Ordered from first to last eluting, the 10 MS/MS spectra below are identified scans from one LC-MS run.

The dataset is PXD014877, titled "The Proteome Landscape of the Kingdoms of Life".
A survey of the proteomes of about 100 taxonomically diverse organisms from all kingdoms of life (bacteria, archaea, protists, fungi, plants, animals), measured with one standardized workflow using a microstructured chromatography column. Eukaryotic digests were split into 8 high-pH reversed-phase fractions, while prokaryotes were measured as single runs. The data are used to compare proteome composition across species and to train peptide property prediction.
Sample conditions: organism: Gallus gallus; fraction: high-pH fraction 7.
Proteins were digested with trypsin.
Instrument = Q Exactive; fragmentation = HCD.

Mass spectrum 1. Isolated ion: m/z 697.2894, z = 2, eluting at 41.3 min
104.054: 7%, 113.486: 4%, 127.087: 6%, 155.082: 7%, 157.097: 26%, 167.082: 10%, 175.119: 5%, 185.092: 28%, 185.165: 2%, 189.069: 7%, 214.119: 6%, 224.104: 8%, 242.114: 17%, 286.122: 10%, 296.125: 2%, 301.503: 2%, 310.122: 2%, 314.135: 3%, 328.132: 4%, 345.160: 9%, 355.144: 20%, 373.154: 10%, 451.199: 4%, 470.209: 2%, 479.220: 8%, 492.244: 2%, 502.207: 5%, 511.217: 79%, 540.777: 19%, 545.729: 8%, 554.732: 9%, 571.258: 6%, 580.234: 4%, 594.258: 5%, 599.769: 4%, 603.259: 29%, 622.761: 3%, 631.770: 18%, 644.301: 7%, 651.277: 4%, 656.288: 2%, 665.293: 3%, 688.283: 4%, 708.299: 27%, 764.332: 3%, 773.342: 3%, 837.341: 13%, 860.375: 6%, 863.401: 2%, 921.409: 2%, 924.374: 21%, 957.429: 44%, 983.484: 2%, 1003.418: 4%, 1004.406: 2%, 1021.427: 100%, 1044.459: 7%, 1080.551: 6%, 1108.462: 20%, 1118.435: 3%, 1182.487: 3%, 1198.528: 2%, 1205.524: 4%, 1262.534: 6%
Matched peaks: [(175.119, "y1 +R"), (451.199, "y3 +M[Oxidation]E"), (651.277, "y5 +AE"), (708.299, "y6 +G"), (837.341, "y7 +E"), (924.374, "y8 +S"), (1021.427, "y9 +P"), (511.217, "y9 2+"), (1108.462, "y10 +S"), (554.732, "y10 2+"), (603.259, "y11 2+ +P"), (1262.534, "y12 +G"), (631.770, "y12 2+"), (189.069, "b2 +MG"), (286.122, "b3 +P"), (373.154, "b4 +S"), (470.209, "b5 +P"), (644.301, "y6-CH4SO"), (773.342, "y7-CH4SO"), (860.375, "y8-CH4SO"), (957.429, "y9-CH4SO"), (1003.418, "y9-H2O"), (1004.406, "y9-NH3"), (479.220, "y9-CH4SO 2+"), (502.207, "y9-H2O 2+"), (1044.459, "y10-CH4SO"), (545.729, "y10-H2O 2+"), (571.258, "y11-CH4SO 2+"), (594.258, "y11-H2O 2+"), (1198.528, "y12-CH4SO"), (599.769, "y12-CH4SO 2+"), (622.761, "y12-H2O 2+"), (355.144, "b4-H2O"), (345.160, "a4"), (665.293, "parent-CH4SO 2+"), (688.283, "parent-H2O 2+"), (127.087, "int. GP-CO"), (155.082, "int. GP"), (157.097, "int. PS-CO"), (167.082, "int. PS-H2O"), (185.092, "int. PS"), (224.104, "int. GPS-H2O"), (242.114, "int. GPS"), (296.125, "int. PSE-H2O"), (314.135, "int. PSE"), (104.054, "Imm-M")]
Peptide candidates:
1. MGPSPSEGAEM[Oxidation]ER: 99%
Monoisotopic mass: 1392.5650 Da | Bonds covered: 10 of 12 | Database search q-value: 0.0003 | Neutral mass: 1392.564 Da | Order not fixed by the main ion series: A9-E10, M11-E12

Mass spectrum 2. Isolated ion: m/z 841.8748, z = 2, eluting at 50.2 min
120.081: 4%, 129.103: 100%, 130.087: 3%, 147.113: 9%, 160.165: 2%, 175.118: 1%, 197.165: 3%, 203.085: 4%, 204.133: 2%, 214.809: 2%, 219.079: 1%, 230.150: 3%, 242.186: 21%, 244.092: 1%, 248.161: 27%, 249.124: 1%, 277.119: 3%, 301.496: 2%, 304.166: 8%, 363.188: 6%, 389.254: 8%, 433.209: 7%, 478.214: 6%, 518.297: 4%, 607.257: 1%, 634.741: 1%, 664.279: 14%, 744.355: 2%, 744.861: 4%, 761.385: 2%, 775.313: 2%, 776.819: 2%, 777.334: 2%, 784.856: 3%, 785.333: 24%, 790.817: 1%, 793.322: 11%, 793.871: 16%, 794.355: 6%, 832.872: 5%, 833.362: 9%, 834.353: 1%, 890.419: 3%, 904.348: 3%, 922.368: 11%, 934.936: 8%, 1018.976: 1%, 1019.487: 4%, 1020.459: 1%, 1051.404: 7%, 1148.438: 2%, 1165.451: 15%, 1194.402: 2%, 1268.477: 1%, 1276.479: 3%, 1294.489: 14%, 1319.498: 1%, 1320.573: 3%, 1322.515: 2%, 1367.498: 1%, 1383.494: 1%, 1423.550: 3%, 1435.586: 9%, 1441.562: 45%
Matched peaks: [(147.113, "y1 +K"), (248.161, "y2 +T"), (363.188, "y3 +D"), (478.214, "y4 +D"), (607.257, "y5 +E"), (664.279, "y6 +G"), (793.322, "y7 +E"), (922.368, "y8 +E"), (1051.404, "y9 +E"), (1165.451, "y10 +N"), (1294.489, "y11 +E"), (1441.562, "y12 +F"), (785.333, "y13 2+ +K"), (242.186, "b2 +IK"), (389.254, "b3 +F"), (518.297, "b4 +E"), (761.385, "b6 +NE"), (890.419, "b7 +E"), (1435.586, "b12"), (129.103, "y1-H2O"), (130.087, "y1-NH3"), (230.150, "y2-H2O"), (775.313, "y7-H2O"), (904.348, "y8-H2O"), (1276.479, "y11-H2O"), (1423.550, "y12-H2O"), (776.819, "y13-NH3 2+"), (744.355, "b6-NH3"), (832.872, "parent-H2O 2+"), (833.362, "parent-NH3 2+"), (244.092, "int. EN"), (249.124, "int. FE-CO"), (277.119, "int. FE"), (120.081, "Imm-F")]
Peptide candidates:
1. IKFENEEEGEDDTK: 99%
Monoisotopic mass: 1681.7319 Da | Bonds covered: 13 of 13 | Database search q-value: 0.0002 | Neutral mass: 1681.735 Da | Order not fixed by the main ion series: none

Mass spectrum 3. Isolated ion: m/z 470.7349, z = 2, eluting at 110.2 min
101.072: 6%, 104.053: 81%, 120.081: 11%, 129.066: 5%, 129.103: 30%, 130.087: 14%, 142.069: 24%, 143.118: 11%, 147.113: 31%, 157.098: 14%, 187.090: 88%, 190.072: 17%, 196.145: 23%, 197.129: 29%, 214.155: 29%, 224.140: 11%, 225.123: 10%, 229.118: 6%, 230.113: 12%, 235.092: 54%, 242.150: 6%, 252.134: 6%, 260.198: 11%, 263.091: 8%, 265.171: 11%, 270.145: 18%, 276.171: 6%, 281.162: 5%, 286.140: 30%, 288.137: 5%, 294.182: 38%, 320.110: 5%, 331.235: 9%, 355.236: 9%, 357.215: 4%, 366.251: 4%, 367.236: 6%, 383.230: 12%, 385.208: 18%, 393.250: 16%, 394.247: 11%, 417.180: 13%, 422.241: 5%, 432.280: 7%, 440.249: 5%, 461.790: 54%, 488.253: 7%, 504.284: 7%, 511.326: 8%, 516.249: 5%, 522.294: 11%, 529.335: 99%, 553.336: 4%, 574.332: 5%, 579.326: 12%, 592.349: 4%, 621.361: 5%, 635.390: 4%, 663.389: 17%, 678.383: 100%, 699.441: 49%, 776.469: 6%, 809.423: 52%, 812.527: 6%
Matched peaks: [(147.113, "y1 +K"), (294.182, "y2 +F"), (393.250, "y3 +V"), (522.294, "y4 +E"), (621.361, "y5 +V"), (678.383, "y6 +G"), (809.423, "y7 +M"), (263.091, "b2 +MM"), (320.110, "b3 +G"), (129.103, "y1-H2O"), (130.087, "y1-NH3"), (276.171, "y2-H2O"), (504.284, "y4-H2O"), (235.092, "a2"), (286.140, "int. GVE"), (288.137, "int. MGV"), (385.208, "int. GVEV"), (417.180, "int. MGVE"), (104.053, "Imm-M"), (120.081, "Imm-F")]
Peptide candidates:
1. MMGVEVFK: 99%
Monoisotopic mass: 939.4558 Da | Bonds covered: 7 of 7 | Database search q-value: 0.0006 | Neutral mass: 939.455 Da | Order not fixed by the main ion series: none

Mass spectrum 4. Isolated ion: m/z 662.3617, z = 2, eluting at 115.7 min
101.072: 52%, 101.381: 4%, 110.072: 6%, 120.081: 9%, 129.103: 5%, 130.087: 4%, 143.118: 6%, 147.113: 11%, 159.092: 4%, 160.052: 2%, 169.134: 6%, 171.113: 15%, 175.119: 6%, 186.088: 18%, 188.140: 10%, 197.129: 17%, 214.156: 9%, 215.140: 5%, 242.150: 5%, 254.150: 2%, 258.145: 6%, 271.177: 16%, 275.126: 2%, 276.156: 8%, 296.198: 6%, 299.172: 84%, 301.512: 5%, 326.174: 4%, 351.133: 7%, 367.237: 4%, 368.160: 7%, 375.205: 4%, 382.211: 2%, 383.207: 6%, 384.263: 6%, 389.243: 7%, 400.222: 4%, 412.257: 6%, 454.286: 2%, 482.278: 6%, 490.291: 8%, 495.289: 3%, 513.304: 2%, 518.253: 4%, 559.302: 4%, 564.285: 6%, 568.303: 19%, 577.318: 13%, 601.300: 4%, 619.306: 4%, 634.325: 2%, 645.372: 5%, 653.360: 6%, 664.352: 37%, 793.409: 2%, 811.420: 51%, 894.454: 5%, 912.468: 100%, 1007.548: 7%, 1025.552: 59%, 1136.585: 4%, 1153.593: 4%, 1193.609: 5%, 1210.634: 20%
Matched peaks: [(147.113, "y1 +K"), (276.156, "y2 +E"), (389.243, "y3 +L"), (490.291, "y4 +T"), (577.318, "y5 +S"), (664.352, "y6 +S"), (811.420, "y7 +F"), (912.468, "y8 +T"), (1025.552, "y9 +L"), (1210.634, "y11 +GQ"), (171.113, "b2 +LG"), (299.172, "b3 +Q"), (412.257, "b4 +L"), (513.304, "b5 +T"), (129.103, "y1-H2O"), (130.087, "y1-NH3"), (258.145, "y2-H2O"), (793.409, "y7-H2O"), (894.454, "y8-H2O"), (1007.548, "y9-H2O"), (1136.585, "y10-NH3"), (568.303, "y10-H2O 2+"), (1193.609, "y11-NH3"), (495.289, "b5-H2O"), (143.118, "a2"), (271.177, "a3"), (384.263, "a4"), (653.360, "parent-H2O 2+"), (186.088, "int. GQ"), (197.129, "int. LT-H2O"), (214.156, "int. QL-CO"), (215.140, "int. LT"), (242.150, "int. QL"), (400.222, "int. GQLT"), (101.072, "Imm-Q"), (120.081, "Imm-F")]
Peptide candidates:
1. LGQLTFSSTLEK: 99%
Monoisotopic mass: 1322.7082 Da | Bonds covered: 11 of 11 | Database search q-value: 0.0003 | Neutral mass: 1322.709 Da | Order not fixed by the main ion series: none

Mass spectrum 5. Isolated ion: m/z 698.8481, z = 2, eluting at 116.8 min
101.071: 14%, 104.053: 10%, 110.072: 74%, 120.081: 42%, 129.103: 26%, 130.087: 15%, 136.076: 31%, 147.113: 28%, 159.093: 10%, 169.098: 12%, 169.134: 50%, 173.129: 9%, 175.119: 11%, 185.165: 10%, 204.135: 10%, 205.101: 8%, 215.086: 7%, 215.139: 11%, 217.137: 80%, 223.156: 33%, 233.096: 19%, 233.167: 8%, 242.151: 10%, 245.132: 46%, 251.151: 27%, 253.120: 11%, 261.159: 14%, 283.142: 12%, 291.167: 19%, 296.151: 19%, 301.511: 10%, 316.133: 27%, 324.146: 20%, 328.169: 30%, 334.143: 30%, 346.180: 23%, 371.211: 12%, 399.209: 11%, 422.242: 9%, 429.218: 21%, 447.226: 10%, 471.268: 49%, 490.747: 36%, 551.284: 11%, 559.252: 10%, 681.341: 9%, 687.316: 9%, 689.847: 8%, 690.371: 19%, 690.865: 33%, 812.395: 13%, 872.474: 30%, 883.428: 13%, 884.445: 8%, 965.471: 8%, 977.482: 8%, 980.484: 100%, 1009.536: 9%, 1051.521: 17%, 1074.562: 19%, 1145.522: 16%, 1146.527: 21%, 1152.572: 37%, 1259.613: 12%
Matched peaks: [(147.113, "y1 +K"), (422.242, "y3 +QF"), (551.284, "y4 +E"), (812.395, "y6 +NF"), (883.428, "y7 +A"), (980.484, "y8 +P"), (490.747, "y8 2+"), (1051.521, "y9 +A"), (1152.572, "y10 +T"), (245.132, "b2 +IM"), (346.180, "b3 +T"), (129.103, "y1-H2O"), (130.087, "y1-NH3"), (328.169, "b3-H2O"), (399.209, "b4-H2O"), (681.341, "b7-H2O"), (217.137, "a2"), (689.847, "parent-H2O 2+"), (283.142, "int. PAN"), (559.252, "int. PANFE"), (687.316, "int. PANFEQ"), (101.071, "Imm-Q"), (104.053, "Imm-M"), (120.081, "Imm-F")]
Peptide candidates:
1. IMTAPANFEQFK: 99%
Monoisotopic mass: 1395.6857 Da | Bonds covered: 8 of 11 | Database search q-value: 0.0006 | Neutral mass: 1395.682 Da | Order not fixed by the main ion series: I1-M2, N7-F8, Q10-F11

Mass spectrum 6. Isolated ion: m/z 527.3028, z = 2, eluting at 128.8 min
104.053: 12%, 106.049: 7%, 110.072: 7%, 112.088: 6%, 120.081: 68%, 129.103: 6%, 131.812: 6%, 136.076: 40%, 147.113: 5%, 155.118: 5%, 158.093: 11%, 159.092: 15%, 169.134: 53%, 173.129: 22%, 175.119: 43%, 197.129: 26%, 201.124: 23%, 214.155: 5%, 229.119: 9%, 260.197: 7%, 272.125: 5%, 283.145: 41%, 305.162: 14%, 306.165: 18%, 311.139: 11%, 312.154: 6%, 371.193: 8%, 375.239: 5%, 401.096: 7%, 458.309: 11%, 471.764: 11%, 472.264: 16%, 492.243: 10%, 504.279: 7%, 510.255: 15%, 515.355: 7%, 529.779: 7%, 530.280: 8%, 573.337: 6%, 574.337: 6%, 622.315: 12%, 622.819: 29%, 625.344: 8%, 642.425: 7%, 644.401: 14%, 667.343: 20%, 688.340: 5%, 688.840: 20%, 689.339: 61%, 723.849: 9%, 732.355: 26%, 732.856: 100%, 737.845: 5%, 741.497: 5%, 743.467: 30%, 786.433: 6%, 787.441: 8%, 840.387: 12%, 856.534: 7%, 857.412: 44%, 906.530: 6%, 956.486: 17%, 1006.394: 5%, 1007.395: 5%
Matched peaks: [(147.113, "y1 +K"), (260.197, "y2 +L"), (515.355, "y5 +AAI"), (644.401, "y6 +E"), (743.467, "y7 +V"), (906.530, "y8 +Y"), (311.139, "b2 +FY"), (129.103, "y1-H2O"), (283.145, "a2"), (272.125, "int. EAA"), (371.193, "int. VEAA"), (120.081, "Imm-F"), (136.076, "Imm-Y")]
Peptide candidates:
1. FYVEAAILK: 99%
Monoisotopic mass: 1052.5906 Da | Bonds covered: 6 of 8 | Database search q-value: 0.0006 | Neutral mass: 1052.591 Da | Order not fixed by the main ion series: A5-I7

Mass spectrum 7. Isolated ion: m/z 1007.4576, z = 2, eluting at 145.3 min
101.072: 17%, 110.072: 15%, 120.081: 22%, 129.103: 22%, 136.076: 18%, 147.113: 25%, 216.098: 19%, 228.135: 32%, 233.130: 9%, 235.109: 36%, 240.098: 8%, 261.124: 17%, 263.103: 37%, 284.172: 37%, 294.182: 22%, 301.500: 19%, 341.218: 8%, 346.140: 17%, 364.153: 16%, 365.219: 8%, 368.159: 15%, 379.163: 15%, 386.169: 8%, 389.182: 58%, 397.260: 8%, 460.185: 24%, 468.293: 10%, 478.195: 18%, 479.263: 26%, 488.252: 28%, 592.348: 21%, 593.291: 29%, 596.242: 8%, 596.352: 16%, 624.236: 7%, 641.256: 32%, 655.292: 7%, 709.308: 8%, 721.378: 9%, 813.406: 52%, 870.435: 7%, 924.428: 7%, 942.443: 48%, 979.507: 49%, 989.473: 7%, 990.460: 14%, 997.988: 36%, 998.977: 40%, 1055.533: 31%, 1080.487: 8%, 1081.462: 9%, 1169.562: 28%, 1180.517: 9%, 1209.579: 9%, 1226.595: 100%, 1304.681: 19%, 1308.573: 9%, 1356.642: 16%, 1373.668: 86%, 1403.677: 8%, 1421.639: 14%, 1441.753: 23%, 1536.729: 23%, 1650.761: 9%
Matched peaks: [(147.113, "y1 +K"), (284.172, "y2 +H"), (397.260, "y3 +L"), (468.293, "y4 +A"), (596.352, "y6 +GA"), (813.406, "y8 +GC[Carbamidomethyl]"), (942.443, "y9 +E"), (1055.533, "y10 +L"), (1226.595, "y12 +GN"), (1373.668, "y13 +F"), (1536.729, "y14 +Y"), (1650.761, "y15 +N"), (263.103, "b2 +DF"), (364.153, "b3 +T"), (478.195, "b4 +N"), (641.256, "b5 +Y"), (129.103, "y1-H2O"), (1209.579, "y12-NH3"), (1356.642, "y13-NH3"), (346.140, "b3-H2O"), (460.185, "b4-H2O"), (624.236, "b5-NH3"), (235.109, "a2"), (216.098, "int. TN"), (228.135, "int. NL"), (368.159, "int. YFG"), (379.163, "int. TNY"), (110.072, "Imm-H"), (120.081, "Imm-F"), (136.076, "Imm-Y")]
Peptide candidates:
1. DFTNYFGNLEGC[Carbamidomethyl]GAALHK: 99%
Monoisotopic mass: 2012.9051 Da | Bonds covered: 13 of 17 | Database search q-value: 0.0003 | Neutral mass: 2012.901 Da | Order not fixed by the main ion series: D1-F2, G7-N8, G11-C12, G13-A14

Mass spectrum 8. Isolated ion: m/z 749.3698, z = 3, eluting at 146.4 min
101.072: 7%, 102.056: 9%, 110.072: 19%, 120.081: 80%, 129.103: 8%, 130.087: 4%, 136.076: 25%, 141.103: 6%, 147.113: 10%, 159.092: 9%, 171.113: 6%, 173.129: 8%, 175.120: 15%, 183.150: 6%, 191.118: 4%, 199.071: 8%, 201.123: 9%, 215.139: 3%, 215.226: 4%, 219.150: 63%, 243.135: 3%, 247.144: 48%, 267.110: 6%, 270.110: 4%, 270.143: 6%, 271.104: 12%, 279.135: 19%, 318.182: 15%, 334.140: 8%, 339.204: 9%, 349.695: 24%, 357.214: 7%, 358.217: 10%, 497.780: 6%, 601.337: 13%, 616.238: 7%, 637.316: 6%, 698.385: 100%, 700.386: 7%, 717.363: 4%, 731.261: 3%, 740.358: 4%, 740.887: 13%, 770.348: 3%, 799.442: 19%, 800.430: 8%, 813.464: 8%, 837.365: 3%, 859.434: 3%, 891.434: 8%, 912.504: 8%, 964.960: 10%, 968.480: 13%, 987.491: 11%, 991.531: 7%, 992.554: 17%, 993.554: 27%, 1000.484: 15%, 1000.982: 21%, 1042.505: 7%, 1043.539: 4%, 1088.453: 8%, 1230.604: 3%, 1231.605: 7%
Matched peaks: [(175.120, "y1 +R"), (601.337, "y5"), (698.385, "y6 +P"), (349.695, "y6 2+"), (799.442, "y7 +T"), (912.504, "y8 +L"), (1230.604, "y11 +GNM[Oxidation]"), (891.434, "y16 2+"), (964.960, "y17 2+ +F"), (1000.484, "y18 2+ +A"), (247.144, "b2 +VF"), (318.182, "b3 +A"), (740.358, "y13-NH3 2+"), (859.434, "y16-CH4SO 2+"), (968.480, "y18-CH4SO 2+"), (219.150, "a2"), (171.113, "int. AV"), (173.129, "int. LS-CO"), (201.123, "int. LS"), (215.139, "int. LT"), (243.135, "int. EL"), (267.110, "int. HE"), (334.140, "int. AFD"), (102.056, "Imm-E"), (110.072, "Imm-H"), (120.081, "Imm-F"), (1000.982, "y18 2+ M+1")]
Peptide candidates:
1. VFAFDAVHEGNM[Oxidation]LTPPELSR: 90%
Monoisotopic mass: 2245.0838 Da | Bonds covered: 9 of 19 | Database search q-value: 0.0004 | Neutral mass: 2245.088 Da | Order not fixed by the main ion series: V1-F2, D5-E9, G10-M12, P16-S19

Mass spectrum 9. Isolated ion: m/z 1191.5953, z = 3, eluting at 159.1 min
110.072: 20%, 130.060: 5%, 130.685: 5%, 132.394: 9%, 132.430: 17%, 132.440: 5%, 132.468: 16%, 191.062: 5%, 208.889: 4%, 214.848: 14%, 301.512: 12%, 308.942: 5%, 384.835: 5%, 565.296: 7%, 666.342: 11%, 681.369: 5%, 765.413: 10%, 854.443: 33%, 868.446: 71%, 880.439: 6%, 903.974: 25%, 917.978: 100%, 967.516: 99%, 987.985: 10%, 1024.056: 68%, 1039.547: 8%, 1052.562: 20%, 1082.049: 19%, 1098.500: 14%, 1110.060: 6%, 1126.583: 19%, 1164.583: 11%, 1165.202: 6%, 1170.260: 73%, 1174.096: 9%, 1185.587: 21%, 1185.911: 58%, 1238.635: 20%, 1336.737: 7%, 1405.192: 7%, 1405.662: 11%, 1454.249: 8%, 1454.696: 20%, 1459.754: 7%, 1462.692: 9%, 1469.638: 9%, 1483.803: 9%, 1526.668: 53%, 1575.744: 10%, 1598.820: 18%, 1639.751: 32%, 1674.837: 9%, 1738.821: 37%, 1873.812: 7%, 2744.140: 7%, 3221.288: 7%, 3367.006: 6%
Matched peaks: [(565.296, "y5"), (666.342, "y6 +T"), (765.413, "y7 +V"), (880.439, "y8 +D"), (1098.500, "y10 +AM[Oxidation]"), (1469.638, "y14"), (1526.668, "y15 +G"), (1639.751, "y16 +L"), (1738.821, "y17 +V"), (987.985, "y19 2+ +HV"), (1039.547, "b10"), (1126.583, "b11 +S"), (1336.737, "b13 +PI"), (1483.803, "b14 +F"), (1598.820, "b15 +D"), (868.446, "b16 2+ +H"), (917.978, "b17 2+ +V"), (967.516, "b18 2+ +V"), (1024.056, "b19 2+ +L"), (1052.562, "b20 2+ +G"), (1405.662, "y14-CH4SO"), (1674.837, "y17-CH4SO"), (1170.260, "parent-CH4SO 3+"), (1185.587, "parent-H2O 3+"), (1185.911, "parent-NH3 3+"), (110.072, "Imm-H")]
Peptide candidates:
1. TERPVNSAALSPIFDHVVLGGGQEAM[Oxidation]DVTTTSTR: 90%
Monoisotopic mass: 3571.7577 Da | Bonds covered: 15 of 33 | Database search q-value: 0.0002 | Neutral mass: 3571.764 Da | Order not fixed by the main ion series: T1-L10, P12-I13, G21-E24, A25-M26, T30-R34

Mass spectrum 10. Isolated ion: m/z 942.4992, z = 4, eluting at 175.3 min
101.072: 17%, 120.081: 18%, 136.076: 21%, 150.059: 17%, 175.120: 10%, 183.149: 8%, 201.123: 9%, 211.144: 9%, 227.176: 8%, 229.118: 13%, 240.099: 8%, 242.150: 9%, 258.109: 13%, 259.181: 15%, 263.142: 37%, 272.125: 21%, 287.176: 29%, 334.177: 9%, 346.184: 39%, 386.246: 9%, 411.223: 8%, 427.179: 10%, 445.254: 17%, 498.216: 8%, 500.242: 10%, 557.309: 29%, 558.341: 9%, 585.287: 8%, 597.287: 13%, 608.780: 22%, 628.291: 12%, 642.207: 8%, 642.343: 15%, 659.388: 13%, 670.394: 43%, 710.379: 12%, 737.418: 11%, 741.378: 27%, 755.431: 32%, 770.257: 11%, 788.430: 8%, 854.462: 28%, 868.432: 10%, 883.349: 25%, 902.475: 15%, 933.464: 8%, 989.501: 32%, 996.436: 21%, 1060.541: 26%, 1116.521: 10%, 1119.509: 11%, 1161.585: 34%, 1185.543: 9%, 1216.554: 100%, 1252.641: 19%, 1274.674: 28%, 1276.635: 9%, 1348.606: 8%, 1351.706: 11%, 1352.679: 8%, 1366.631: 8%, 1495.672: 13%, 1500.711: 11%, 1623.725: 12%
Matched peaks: [(175.120, "y1 +R"), (346.184, "y3 +GN"), (445.254, "y4 +V"), (558.341, "y5 +L"), (659.388, "y6 +T"), (788.430, "y7 +E"), (902.475, "y8 +N"), (989.501, "y9 +S"), (1060.541, "y10 +A"), (1161.585, "y11 +T"), (1274.674, "y12 +L"), (229.118, "b2 +VE"), (642.343, "b6"), (755.431, "b7 +L"), (1252.641, "b12"), (1351.706, "b13 +V"), (737.418, "b7-H2O"), (201.123, "a2"), (411.223, "int. PIAE"), (597.287, "int. PVDDAV"), (101.072, "Imm-Q")]
Peptide candidates:
1. VEATLQLPVDDAVISESTPIAETILTASNETLVGNR: 90%
Monoisotopic mass: 3765.9524 Da | Bonds covered: 16 of 35 | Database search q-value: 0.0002 | Neutral mass: 3765.968 Da | Order not fixed by the main ion series: V1-E2, A3-Q6, P8-A12, I14-I24, G34-N35